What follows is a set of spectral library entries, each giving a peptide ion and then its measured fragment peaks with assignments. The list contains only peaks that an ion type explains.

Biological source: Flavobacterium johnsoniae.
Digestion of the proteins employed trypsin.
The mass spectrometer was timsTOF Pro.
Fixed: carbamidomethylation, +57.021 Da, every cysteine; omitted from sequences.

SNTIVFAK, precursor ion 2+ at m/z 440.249
moz: 464.286 relInt: 100 ion: y4
moz: 365.216 relInt: 55 ion: y3
moz: 577.369 relInt: 47 ion: y5
moz: 678.415 relInt: 20 ion: y6
moz: 348.186 relInt: 18 ion: y3-17
moz: 660.413 relInt: 13 ion: y6-18
moz: 360.229 relInt: 11 ion: internal IVF
Confidence: almost certain